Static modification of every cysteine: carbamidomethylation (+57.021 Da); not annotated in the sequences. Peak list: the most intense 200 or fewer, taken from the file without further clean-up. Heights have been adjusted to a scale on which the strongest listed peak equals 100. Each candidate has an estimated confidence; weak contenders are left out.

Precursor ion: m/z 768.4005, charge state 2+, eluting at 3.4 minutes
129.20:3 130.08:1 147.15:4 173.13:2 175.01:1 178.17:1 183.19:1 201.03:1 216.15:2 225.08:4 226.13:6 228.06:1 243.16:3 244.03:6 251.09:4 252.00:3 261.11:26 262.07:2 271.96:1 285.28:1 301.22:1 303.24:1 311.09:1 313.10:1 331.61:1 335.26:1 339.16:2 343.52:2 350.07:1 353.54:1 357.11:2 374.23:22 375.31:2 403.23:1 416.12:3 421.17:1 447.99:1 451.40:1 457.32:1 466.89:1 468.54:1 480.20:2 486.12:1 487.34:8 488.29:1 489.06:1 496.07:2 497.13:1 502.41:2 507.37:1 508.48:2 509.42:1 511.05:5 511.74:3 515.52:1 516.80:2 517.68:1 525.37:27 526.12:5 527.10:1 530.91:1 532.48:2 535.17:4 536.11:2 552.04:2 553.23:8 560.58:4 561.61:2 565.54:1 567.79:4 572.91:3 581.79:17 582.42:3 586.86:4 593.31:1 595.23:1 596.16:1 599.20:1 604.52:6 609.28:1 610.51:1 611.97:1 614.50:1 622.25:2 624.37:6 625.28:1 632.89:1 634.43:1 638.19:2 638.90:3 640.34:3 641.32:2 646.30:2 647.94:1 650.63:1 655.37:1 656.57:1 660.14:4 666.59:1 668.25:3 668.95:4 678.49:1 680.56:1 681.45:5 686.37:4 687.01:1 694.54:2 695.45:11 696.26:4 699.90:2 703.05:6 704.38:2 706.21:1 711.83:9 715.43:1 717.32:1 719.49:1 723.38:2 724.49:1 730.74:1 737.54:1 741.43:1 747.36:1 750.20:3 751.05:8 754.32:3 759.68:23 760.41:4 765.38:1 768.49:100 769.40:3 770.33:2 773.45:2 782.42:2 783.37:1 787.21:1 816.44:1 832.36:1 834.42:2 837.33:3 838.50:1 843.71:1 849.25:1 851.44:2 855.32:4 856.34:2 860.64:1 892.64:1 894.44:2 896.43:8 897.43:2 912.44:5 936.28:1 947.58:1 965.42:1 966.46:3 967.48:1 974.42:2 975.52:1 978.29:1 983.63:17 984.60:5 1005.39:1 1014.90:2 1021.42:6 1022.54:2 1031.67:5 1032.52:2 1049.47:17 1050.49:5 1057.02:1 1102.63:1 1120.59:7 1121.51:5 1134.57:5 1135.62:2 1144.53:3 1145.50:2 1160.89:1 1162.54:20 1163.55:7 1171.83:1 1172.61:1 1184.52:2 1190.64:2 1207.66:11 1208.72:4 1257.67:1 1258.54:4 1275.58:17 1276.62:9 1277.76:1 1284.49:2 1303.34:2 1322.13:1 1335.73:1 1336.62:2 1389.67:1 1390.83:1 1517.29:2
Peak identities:
mz,ion
525.37,a5 or b10++
261.11,y2
759.68,prec-H2O++
374.23,y3
1162.54,b11
581.79,b11++
983.63,y9
1275.58,b12
1049.47,b10
695.45,b13++
1207.66,y11
1276.62,b12 isotope
711.83,y13++
896.43,y8
553.23,b5
487.34,y4
1120.59,y10
1163.55,b11 isotope
624.37,y5
244.03,y2-NH3
604.52,y11++
912.44,b9
984.60,y9 isotope
1050.49,b10 isotope
1121.51,y10 isotope
681.45,y6
1134.57,a11
147.15,y1
535.17,b5-H2O
1258.54,b12-NH3
1208.72,y11 isotope
855.32,b8
754.32,b7
966.46,y9-NH3
668.25,y12++
640.34,b6
416.12,b4
837.33,b8-H2O
243.16,y2-H2O
1144.53,b11-H2O
375.31,y3 isotope
173.13,a2
894.44,b9-H2O
622.25,b6-H2O
856.34,b8 isotope
897.43,y8 isotope
782.42,y7
838.50,b8-H2O isotope
301.22,a3
488.29,y4 isotope
1335.73,y12
1257.67,b12-H2O
201.03,b2
765.38,y7-NH3
183.19,b2-H2O
625.28,y5 isotope
1389.67,b13
311.09,b3-H2O
1390.83,b13 isotope
967.48,y9-NH3 isotope
Best match: LSQSHSNTGHIINK
ID confidence: 99%
Theoretical neutral mass: 1534.7852 Da | Explained intensity: 52% | From protein: Caveolae-associated protein 4 (CAVIN4, Q5BKX8) | Residues: 75-88

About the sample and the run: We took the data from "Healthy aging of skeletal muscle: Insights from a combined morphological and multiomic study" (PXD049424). The sample was taken from Homo sapiens. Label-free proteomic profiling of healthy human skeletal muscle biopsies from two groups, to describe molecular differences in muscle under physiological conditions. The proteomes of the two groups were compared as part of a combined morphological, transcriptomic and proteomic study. Conditions of this sample: material: skeletal muscle biopsy; clinical group: healthy (no neuromuscular disorder); extract: whole tissue protein lysate, tryptic digest. For digestion, trypsin was used. How were the spectra acquired? On Orbitrap Fusion Lumos, using HCD. Fragment tolerance: 0.5 m/z.